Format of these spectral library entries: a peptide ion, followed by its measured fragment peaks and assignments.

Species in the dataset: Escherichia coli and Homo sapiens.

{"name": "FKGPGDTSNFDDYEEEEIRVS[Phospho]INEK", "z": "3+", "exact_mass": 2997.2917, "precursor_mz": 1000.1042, "ions": [[120.08,18,"imm(F)"],[127.09,8,"int GP-CO"],[129.10,100,"y1-H2O+"],[130.09,9,"y1-NH3+"],[136.08,20,"imm(Y)"],[138.05,9],[147.11,16,"y1+"],[155.08,8,"int GP"],[173.54,8],[173.55,25],[173.57,43],[173.57,26],[173.59,10],[214.12,8],[231.15,6],[258.14,15,"y2-H2O+"],[270.11,10,"int PGD"],[276.15,12,"y2+"],[276.17,30,"b2+"],[327.13,12,"y5-NH3++"],[333.19,10,"b3+"],[390.20,14,"y3+"],[503.28,7,"y4+"],[572.30,6,"y5-H3PO4+"],[599.82,8,"y10-H3PO4++"],[602.29,11,"b6+"],[641.27,9,"b12++"],[670.28,6,"y5+"],[810.40,8,"y13-H3PO4++"],[810.90,11,"y13-H3PO4++ iso1"],[827.47,10,"y7-H3PO4+"],[857.05,14],[867.91,6,"y14-H3PO4++"],[868.41,8,"y14-H3PO4++ iso1"],[870.05,10],[875.72,14],[918.42,9],[918.75,22],[925.43,9],[925.93,15],[940.55,6,"y8-H3PO4+"],[961.77,23],[967.44,47,"precursor-H3PO4+++"],[967.78,96,"precursor-H3PO4+++ iso1"],[1006.37,9],[1055.98,7,"y17-H3PO4++"],[1069.60,6,"y9-H3PO4+"],[1099.49,16,"y18-H3PO4++"],[1150.02,17,"y19-H3PO4++"],[1198.64,7,"y10-H3PO4+"],[1200.02,12],[1208.03,8],[1236.05,7,"y21-H3PO4++"],[1236.54,12,"y21-H3PO4++ iso1"],[1281.53,10,"b12+"],[1284.57,17,"y22-H3PO4++"],[1304.07,8],[1304.57,15],[1313.08,37,"b23-H3PO4++"],[1327.68,10,"y11-H3PO4+"],[1362.57,10],[1378.11,10],[1456.73,6,"y12-H3PO4+"],[1619.79,8,"y13-H3PO4+"]]}
Confidence: 99%

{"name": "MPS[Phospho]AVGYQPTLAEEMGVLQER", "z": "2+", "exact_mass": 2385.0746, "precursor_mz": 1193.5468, "ions": [[122.97,3],[136.08,4,"imm(Y)"],[175.12,5,"y1+"],[181.10,2],[212.14,2],[229.10,2,"b2+"],[238.12,6],[240.13,7],[297.15,8],[298.12,7,"b3-H3PO4+"],[304.16,2,"y2+"],[325.15,3],[334.15,2],[337.19,3],[369.16,16,"b4-H3PO4+"],[394.21,3],[396.10,4,"b3+"],[407.17,3],[432.22,9,"y3+"],[435.16,6,"int PS[Phospho]AV"],[439.14,2,"a4+"],[440.23,6],[460.22,6],[467.13,6,"b4+"],[468.23,8,"b5-H3PO4+"],[477.25,3],[488.22,2],[525.25,5,"b6-H3PO4+"],[538.21,14,"a5+"],[545.30,7,"y4+"],[557.27,4],[566.20,8,"b5+"],[588.28,10],[623.22,4,"b6+"],[654.33,2],[685.33,5],[688.31,11,"b7-H3PO4+"],[701.39,7,"y6+"],[736.87,3,"y13++"],[786.29,3,"b7+"],[791.90,3,"y14-H2O++"],[803.31,3],[816.37,11,"b8-H3PO4+"],[832.43,8,"y7+"],[914.35,6,"b8+"],[926.40,3],[961.48,10,"y8+"],[1022.81,3],[1030.51,3,"y19-H3PO4++"],[1053.03,2],[1090.52,13,"y9+"],[1144.55,5,"precursor-H3PO4++"],[1161.55,16,"y10+"],[1274.64,9,"y11+"],[1375.69,5,"y12+"],[1454.73,7,"y13-H2O+"],[1472.74,100,"y13+"],[1582.79,2,"y14-H2O+"],[1583.77,8,"y14-NH3+"],[1600.80,16,"y14+"],[1763.87,7,"y15+"],[1820.88,26,"y16+"],[1919.95,3,"y17+"],[1964.12,2]]}
Confidence: 99%

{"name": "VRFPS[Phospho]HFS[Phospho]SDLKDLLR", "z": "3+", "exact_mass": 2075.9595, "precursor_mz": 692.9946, "ions": [[110.07,2,"imm(H)"],[120.08,5,"b2-NH3++"],[129.10,4],[129.96,1],[136.08,1],[173.13,2],[175.12,6,"y1+"],[201.12,1],[215.14,1],[226.39,1],[239.15,4,"b2-NH3+"],[249.35,1],[256.18,3,"b2+"],[288.20,1,"y2+"],[312.98,1],[339.70,6],[340.72,1],[353.69,3,"b6-H3PO4++"],[379.25,4,"y6++"],[401.29,9,"y3+"],[403.25,2,"b3+"],[413.23,4],[418.48,1],[427.73,2],[515.30,1],[516.31,7,"y4+"],[562.77,8],[569.32,3,"b5-H3PO4+"],[588.33,5,"y10-H3PO4++"],[605.81,1],[611.75,2,"b10-H3PO4++"],[616.33,2],[619.31,3],[621.67,9],[622.01,14],[622.67,2],[627.68,100],[633.68,6],[644.41,5,"y5+"],[657.36,2],[660.33,9,"precursor-H3PO4+++"],[682.36,2],[683.36,3],[691.37,2],[705.36,2],[706.38,9,"b6-H3PO4+"],[731.86,2],[739.89,2],[740.87,4],[741.37,6],[757.49,7,"y6+"],[872.52,2,"y7+"],[959.55,2,"y8+"],[1010.56,2],[1028.57,8,"y9-H3PO4+"],[1124.53,4],[1175.64,4,"y10-H3PO4+"],[1237.62,2],[1266.58,2]]}
Confidence: 90%
Runners-up: VRFPS[Phospho]HFSS[Phospho]DLKDLLR (confidence 5%)

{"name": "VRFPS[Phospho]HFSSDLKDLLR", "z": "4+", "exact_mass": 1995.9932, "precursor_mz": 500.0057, "ions": [[108.06,2],[110.07,4,"imm(H)"],[120.08,12,"b2-NH3++"],[129.10,48],[175.12,9,"y1+"],[190.06,3],[201.12,3,"int DL-CO"],[207.11,2,"int FS-CO"],[229.12,2,"int DL"],[235.11,3,"int FS"],[239.15,4,"b2-NH3+"],[242.19,3,"int LK"],[256.18,5,"b2+"],[271.18,3,"y2-NH3+"],[288.20,7,"y2+"],[290.10,3,"int SSD"],[314.19,6,"y5-NH3++"],[322.71,17,"y5++"],[339.70,35],[353.69,13,"b6-H3PO4++"],[357.21,2,"int DLK"],[375.25,3,"a3+"],[379.25,35,"y6++"],[401.29,25,"y3+"],[403.25,7,"b3+"],[413.23,10],[427.23,13,"b7-H3PO4++"],[437.17,5,"int FSSD"],[444.24,2,"y11+++"],[461.74,3],[470.74,12,"b8-H3PO4++"],[471.01,4],[475.51,35,"precursor-H3PO4++++"],[475.76,31,"precursor-H3PO4++++ iso1"],[480.28,4,"y8++"],[496.25,3],[505.25,5],[514.26,5,"b9-H3PO4++"],[516.31,100,"y4+"],[523.80,10,"y9++"],[537.95,2],[553.76,2],[562.77,23],[569.32,7,"b5-H3PO4+"],[571.77,100,"b10-H3PO4++"],[580.78,2],[588.33,3,"y10-H2O++"],[597.33,14,"y10++"],[600.99,3],[605.31,2],[614.32,5],[619.31,2],[620.76,2,"b10++"],[621.26,3,"b10++ iso1"],[628.31,4,"b11-H3PO4++"],[644.41,24,"y5+"],[678.38,2],[706.38,24,"b6-H3PO4+"],[757.49,3,"y6+"],[872.52,3,"y7+"],[887.37,3],[959.56,2,"y8+"],[1046.59,2,"y9+"],[1142.54,5,"b10-H3PO4+"]]}
Confidence: 99%